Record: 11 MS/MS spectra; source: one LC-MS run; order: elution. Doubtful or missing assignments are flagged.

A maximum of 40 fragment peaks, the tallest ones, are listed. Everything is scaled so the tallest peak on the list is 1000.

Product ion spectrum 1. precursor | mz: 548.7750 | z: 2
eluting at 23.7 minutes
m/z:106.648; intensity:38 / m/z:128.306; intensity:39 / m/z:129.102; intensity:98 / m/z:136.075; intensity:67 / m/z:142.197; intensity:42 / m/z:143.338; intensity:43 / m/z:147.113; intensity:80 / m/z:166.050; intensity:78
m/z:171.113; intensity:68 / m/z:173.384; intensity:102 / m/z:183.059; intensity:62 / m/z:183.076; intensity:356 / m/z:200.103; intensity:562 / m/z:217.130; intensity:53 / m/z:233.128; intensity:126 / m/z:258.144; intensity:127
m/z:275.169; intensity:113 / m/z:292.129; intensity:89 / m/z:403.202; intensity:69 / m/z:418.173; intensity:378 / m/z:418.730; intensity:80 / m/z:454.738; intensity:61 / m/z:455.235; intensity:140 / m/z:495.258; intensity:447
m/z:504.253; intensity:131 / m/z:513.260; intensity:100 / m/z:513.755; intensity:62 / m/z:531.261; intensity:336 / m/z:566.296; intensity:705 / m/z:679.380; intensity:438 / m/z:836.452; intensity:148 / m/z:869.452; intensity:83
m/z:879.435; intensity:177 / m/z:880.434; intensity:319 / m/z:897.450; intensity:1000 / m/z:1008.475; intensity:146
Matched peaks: 147.11 [y1 +K] | 275.17 [y2 +Q] | 495.26 [y4 +GY] | 566.30 [y5 +A] | 679.38 [y6 +I] | 897.45 [y7 +W(diox)] | 513.26 [y8^2 +Q] | 200.10 [b2 +AQ] | 418.17 [b3 +W(diox)] | 531.26 [b4 +I] | 129.10 [y1-H2O] | 258.14 [y2-NH3] | 880.43 [y7-NH3] | 1008.48 [y8-NH3] | 183.08 [b2-NH3] | 292.13 [int YQ] | 403.20 [int W(diox)IA] | 136.08 [imm Y]
Leading candidate: AQW(diox)IAGYQK (prob. 90%)

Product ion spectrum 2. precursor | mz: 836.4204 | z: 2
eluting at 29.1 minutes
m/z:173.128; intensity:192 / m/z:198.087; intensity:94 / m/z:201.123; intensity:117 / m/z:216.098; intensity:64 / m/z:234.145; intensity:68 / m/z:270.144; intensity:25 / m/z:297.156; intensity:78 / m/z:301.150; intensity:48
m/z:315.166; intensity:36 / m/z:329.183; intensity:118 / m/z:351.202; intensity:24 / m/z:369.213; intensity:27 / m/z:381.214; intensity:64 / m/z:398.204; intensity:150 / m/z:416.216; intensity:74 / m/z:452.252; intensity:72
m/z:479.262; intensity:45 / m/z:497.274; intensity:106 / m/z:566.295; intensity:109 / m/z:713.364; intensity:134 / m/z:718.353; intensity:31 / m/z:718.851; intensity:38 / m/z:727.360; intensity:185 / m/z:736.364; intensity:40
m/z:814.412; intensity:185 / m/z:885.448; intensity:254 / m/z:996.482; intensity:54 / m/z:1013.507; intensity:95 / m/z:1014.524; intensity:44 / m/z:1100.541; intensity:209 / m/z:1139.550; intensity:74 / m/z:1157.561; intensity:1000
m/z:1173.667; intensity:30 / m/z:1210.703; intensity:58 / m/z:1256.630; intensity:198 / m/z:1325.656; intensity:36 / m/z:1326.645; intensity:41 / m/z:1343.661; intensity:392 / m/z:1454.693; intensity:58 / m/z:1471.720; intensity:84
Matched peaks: 234.15 [y2 +SK] | 381.21 [y3 +F] | 452.25 [y4 +A] | 566.30 [y5 +N] | 713.36 [y6 +F] | 814.41 [y7 +T] | 885.45 [y8 +A] | 1013.51 [y9 +Q] | 1100.54 [y10 +S] | 1157.56 [y11 +G] | 1256.63 [y12 +V] | 1343.66 [y13 +S] | 1471.72 [y14 +Q] | 736.36 [y14^2] | 201.12 [b2 +TV] | 329.18 [b3 +Q] | 416.22 [b4 +S] | 996.48 [y9-NH3] | 1139.55 [y11-H2O] | 1325.66 [y13-H2O] | 1326.65 [y13-NH3] | 1454.69 [y14-NH3] | 727.36 [y14-H2O^2] | 398.20 [b4-H2O] | 497.27 [b5-H2O] | 173.13 [a2] | 198.09 [int QS-H2O] | 216.10 [int QS] | 297.16 [int VQS-H2O] | 301.15 [int QAT] | 315.17 [int VQS]
Leading candidate: TVQSVGSQATFNAFSK (prob. 99%)

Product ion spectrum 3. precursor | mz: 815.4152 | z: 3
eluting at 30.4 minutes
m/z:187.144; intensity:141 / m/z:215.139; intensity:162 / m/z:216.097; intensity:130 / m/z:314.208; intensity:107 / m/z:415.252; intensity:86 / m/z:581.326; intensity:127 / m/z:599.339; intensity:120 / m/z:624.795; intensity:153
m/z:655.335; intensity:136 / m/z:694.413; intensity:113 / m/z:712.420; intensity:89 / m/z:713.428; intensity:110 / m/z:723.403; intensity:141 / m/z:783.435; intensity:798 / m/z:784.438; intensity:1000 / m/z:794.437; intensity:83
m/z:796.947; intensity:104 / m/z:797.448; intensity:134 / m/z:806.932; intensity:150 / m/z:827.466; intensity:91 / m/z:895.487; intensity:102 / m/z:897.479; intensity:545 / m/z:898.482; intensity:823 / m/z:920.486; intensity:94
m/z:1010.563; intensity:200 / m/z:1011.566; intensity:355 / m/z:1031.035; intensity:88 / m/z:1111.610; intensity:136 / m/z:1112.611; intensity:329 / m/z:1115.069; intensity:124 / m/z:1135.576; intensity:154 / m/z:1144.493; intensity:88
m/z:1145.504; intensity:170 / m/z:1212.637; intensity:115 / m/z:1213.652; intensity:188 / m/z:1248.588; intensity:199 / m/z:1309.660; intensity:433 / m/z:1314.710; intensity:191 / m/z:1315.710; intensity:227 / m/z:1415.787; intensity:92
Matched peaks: 723.40 [y7] | 794.44 [y8 +A] | 895.49 [y9 +T] | 1309.66 [y13] | 655.34 [y13^2] | 1031.04 [y21^2] | 1115.07 [y23^2 +PA] | 216.10 [b2 +SQ] | 1135.58 [b12]
Leading candidate: SQPAPSPTAANLPDTTTAGAVSVYK (prob. 90%)

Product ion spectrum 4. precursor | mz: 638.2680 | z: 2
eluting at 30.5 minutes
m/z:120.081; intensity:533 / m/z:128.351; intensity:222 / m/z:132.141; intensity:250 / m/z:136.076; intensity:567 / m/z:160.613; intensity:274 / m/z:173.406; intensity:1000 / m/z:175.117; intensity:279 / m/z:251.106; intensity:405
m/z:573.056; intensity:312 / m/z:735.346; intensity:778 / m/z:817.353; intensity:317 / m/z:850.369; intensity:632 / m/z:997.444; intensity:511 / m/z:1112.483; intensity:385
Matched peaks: 175.12 [y1 +R] | 735.35 [y6] | 850.37 [y7 +D] | 997.44 [y8 +F] | 1112.48 [y9 +D] | 251.11 [a2] | 120.08 [imm F] | 136.08 [imm Y]
Leading candidate: YDFDGYNPQ(deam)R (prob. 75%); YDFDGYN(deam)PQR (prob. 20%)
The fragments leave the site open.

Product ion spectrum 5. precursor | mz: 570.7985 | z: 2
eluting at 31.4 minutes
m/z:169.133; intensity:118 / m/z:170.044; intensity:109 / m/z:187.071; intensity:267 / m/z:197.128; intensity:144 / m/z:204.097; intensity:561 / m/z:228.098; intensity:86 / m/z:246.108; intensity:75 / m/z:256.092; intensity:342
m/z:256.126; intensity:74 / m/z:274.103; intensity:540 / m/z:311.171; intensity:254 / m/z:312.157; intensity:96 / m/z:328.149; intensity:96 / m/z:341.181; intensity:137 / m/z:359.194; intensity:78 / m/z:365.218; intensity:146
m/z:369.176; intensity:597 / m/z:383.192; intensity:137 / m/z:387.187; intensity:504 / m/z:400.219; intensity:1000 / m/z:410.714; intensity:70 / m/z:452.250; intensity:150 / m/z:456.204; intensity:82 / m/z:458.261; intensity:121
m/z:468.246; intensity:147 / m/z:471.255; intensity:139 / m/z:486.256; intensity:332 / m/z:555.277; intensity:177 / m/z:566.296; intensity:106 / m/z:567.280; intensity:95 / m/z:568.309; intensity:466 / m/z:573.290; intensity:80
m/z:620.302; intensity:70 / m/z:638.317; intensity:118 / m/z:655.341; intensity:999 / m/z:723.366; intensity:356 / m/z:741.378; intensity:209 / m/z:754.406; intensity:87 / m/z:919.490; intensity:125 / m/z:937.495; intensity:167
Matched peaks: 204.10 [y2 +NA] | 400.22 [y4 +PV] | 471.26 [y5 +A] | 568.31 [y6 +P] | 655.34 [y7 +S] | 754.41 [y8 +V] | 274.10 [b3 +DGT] | 387.19 [b4 +L] | 486.26 [b5 +V] | 573.29 [b6 +S] | 741.38 [b8 +PA] | 937.50 [b10 +PV] | 187.07 [y2-NH3] | 383.19 [y4-NH3] | 638.32 [y7-NH3] | 256.09 [b3-H2O] | 369.18 [b4-H2O] | 468.25 [b5-H2O] | 555.28 [b6-H2O] | 723.37 [b8-H2O] | 919.49 [b10-H2O] | 246.11 [a3] | 359.19 [a4] | 458.26 [a5] | 169.13 [int PV-CO] | 197.13 [int PV] | 311.17 [int PVN] | 365.22 [int PAPV]
Leading candidate: DGTLVSPAPVNA (prob. 99%)

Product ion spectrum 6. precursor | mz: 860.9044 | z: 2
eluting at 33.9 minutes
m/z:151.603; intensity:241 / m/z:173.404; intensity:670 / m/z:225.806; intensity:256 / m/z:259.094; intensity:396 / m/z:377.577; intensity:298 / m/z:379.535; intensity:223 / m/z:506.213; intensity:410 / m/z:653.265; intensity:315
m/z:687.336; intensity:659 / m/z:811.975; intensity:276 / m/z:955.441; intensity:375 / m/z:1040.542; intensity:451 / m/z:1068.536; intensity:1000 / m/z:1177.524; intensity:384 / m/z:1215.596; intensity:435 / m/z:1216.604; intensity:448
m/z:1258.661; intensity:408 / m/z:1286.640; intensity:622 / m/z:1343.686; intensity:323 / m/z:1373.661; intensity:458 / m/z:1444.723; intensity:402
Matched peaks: 506.21 [y5] | 653.27 [y6 +F] | 955.44 [b8] | 1068.54 [b9 +I] | 1215.60 [b10 +F] | 1286.64 [b11 +A] | 1343.69 [b12 +G] | 1444.72 [b13 +T] | 259.09 [y2-H2O] | 1040.54 [a9] | 1216.60 [b10+i]
Leading candidate: ERPEQVESIFAGTEE (prob. 90%)

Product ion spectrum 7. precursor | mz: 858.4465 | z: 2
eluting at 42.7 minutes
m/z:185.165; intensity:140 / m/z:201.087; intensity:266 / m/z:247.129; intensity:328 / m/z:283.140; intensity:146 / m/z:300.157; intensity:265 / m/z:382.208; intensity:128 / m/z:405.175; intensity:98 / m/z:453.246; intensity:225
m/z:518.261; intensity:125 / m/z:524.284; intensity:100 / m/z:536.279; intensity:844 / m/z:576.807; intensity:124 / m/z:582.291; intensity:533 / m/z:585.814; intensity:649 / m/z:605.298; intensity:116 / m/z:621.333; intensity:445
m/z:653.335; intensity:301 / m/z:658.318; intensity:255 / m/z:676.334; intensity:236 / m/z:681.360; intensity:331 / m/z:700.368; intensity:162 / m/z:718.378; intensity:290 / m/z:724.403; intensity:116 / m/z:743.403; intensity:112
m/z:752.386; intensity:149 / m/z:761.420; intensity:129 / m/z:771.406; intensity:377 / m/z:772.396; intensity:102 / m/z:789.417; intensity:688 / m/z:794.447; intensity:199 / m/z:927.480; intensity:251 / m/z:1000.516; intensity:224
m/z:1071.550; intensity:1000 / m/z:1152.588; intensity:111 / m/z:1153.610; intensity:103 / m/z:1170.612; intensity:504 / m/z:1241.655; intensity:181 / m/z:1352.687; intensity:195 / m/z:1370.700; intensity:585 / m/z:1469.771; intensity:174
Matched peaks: 247.13 [y2 +ID] | 927.48 [y9] | 518.26 [b5] | 605.30 [b6 +S] | 718.38 [b7 +L] | 789.42 [b8 +A] | 1000.52 [b10 +PN] | 1071.55 [b11 +A] | 1170.61 [b12 +V] | 1241.66 [b13 +A] | 1370.70 [b14 +E] | 1469.77 [b15 +V] | 700.37 [b7-H2O] | 771.41 [b8-H2O] | 1352.69 [b14-H2O] | 761.42 [a8] | 201.09 [int AE] | 283.14 [int APN] | 300.16 [int VAE] | 382.21 [int PNAV] | 405.18 [int SGPY] | 453.25 [int PNAVA] | 582.29 [int PNAVAE]
Leading candidate: LSGPYSLAPNAVAEVID (prob. 99%)

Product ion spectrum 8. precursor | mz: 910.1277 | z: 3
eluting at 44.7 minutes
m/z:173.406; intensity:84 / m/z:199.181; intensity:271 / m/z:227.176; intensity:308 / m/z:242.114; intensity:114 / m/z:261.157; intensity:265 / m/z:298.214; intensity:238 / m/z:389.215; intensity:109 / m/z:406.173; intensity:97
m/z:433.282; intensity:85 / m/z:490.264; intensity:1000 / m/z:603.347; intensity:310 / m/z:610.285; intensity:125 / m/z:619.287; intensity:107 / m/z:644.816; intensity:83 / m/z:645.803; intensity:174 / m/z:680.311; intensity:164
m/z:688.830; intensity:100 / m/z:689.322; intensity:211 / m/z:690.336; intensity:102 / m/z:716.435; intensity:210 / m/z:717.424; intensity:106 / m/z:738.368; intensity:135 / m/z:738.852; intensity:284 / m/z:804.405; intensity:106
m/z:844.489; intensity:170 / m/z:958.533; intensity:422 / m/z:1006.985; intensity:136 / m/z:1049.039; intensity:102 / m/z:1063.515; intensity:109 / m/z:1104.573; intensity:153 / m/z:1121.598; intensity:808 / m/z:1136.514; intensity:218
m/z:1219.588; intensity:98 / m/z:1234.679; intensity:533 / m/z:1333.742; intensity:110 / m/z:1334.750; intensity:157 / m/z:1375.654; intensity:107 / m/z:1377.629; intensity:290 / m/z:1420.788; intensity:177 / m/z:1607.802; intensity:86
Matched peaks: 261.16 [y2 +NK] | 389.22 [y3 +Q] | 490.26 [y4 +T] | 603.35 [y5 +I] | 716.44 [y6 +L] | 844.49 [y7 +Q] | 958.53 [y8 +N] | 1121.60 [y9 +Y] | 1234.68 [y10 +L] | 1333.74 [y11 +V] | 1420.79 [y12 +S] | 227.18 [b2 +LI] | 298.21 [b3 +A] | 1136.51 [b11] | 1104.57 [y9-NH3] | 1377.63 [b14-H2O] | 199.18 [a2] | 406.17 [int YNQ] | 1334.75 [y11+i]
Leading candidate: LIAYN(deam)DQ(deam)SSAATASVLYNQLITQNK (prob. 75%); other (prob. 25%)

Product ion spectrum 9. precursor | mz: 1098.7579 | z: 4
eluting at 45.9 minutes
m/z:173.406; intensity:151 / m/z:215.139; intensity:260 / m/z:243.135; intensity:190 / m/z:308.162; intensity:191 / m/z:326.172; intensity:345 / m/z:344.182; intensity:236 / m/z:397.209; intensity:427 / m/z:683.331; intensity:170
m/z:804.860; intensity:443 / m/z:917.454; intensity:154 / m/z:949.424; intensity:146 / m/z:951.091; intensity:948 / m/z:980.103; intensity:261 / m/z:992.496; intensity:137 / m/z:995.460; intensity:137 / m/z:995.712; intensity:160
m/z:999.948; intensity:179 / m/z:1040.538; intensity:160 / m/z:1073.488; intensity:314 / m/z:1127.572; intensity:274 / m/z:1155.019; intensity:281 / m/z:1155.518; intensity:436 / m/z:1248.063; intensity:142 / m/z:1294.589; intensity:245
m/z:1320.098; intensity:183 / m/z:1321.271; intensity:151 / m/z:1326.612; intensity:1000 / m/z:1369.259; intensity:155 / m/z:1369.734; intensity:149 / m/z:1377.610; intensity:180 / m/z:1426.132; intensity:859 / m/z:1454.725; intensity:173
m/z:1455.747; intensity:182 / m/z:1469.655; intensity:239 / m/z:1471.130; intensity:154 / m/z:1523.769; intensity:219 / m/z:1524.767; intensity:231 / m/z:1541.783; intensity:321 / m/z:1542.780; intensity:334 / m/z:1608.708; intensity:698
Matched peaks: 1608.71 [y14] | 804.86 [y14^2] | 949.42 [y17^2 +TST] | 999.95 [y18^2 +T] | 1073.49 [y19^2 +F] | 1155.02 [y20^2 +Y] | 1248.06 [y22^2 +SV] | 1320.10 [y24^2 +GS] | 1377.61 [y25^2 +N(deam)] | 1426.13 [y26^2 +P] | 951.09 [y26^3] | 1469.66 [y27^2 +S] | 980.10 [y27^3] | 1326.61 [y36^3] | 243.14 [b2 +EL] | 344.18 [b3 +T] | 1541.78 [b14] | 326.17 [b3-H2O] | 397.21 [b4-H2O] | 1523.77 [b14-H2O] | 215.14 [a2] | 683.33 [int PPFGHF] | 1155.52 [y20^2+i] | 1524.77 [b14-H2O+i] | 1542.78 [b14+i]
Leading candidate: ELTAPPFGHFPFLSPN(deam)GSSVYFTTSTPGSEETC(cam)ESDIEKK (prob. 85%); other (prob. 15%)

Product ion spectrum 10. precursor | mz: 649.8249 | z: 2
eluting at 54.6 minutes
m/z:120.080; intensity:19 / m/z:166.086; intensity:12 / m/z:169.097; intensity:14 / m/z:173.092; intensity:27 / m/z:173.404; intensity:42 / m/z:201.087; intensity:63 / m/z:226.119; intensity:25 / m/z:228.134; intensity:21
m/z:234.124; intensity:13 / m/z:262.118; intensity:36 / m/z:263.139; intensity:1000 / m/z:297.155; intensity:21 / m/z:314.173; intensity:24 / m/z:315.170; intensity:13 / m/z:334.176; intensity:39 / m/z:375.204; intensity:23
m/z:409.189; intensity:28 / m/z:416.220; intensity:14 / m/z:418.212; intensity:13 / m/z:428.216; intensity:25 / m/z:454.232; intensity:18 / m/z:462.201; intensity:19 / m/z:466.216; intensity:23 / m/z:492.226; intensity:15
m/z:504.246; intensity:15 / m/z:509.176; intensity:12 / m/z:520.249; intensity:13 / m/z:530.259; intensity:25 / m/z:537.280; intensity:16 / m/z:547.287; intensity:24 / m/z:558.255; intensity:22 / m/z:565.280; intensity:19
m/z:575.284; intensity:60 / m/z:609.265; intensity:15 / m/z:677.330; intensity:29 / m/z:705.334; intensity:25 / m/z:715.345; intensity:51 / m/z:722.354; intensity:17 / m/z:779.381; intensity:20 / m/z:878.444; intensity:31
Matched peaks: 166.09 [y1 +F] | 263.14 [y2 +P] | 334.18 [y3 +A] | 201.09 [b2 +AE] | 314.17 [b3 +I] | 428.22 [b4 +N] | 575.28 [b5 +F] | 722.35 [b6 +F] | 779.38 [b7 +G] | 878.44 [b8 +V] | 558.26 [b5-NH3] | 705.33 [b6-NH3] | 173.09 [a2] | 547.29 [a5] | 169.10 [int AP] | 228.13 [int IN] | 234.12 [int NF-CO] | 262.12 [int NF] | 315.17 [int GVSA] | 375.20 [int INF] | 409.19 [int NFF] | 504.25 [int EINF] | 120.08 [imm F]
Leading candidate: AEINFFGVSAPF (prob. 99%)

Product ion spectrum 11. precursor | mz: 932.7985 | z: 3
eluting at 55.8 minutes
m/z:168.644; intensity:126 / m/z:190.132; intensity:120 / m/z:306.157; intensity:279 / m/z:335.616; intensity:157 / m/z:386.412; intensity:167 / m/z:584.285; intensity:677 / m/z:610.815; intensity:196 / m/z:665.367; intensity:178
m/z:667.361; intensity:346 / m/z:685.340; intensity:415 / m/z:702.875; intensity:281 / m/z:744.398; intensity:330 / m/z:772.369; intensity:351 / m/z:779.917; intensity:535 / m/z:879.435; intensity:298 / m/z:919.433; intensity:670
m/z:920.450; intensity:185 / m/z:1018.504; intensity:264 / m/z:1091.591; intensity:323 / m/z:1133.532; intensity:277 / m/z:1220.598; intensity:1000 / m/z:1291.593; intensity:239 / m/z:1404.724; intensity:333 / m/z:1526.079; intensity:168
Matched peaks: 584.29 [y5] | 685.34 [y6 +T] | 772.37 [y7 +S] | 919.43 [y8 +F] | 1018.50 [y9 +V] | 1133.53 [y10 +D] | 1291.59 [y12 +AS] | 879.44 [b8] | 1091.59 [b10 +LV] | 1404.72 [b13 +ELA] | 306.16 [int PAH]
Leading candidate: IGVM(ox)YLGELVELATASDVFSTPAHPY (prob. 90%)

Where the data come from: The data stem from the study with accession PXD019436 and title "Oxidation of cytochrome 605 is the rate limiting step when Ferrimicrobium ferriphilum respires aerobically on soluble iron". The biological source of the sample is Ferrimicrobium acidiphilum DSM 19497. Proteolysis was carried out with trypsin. Peptides were fragmented with HCD and the spectra were recorded on Orbitrap Fusion.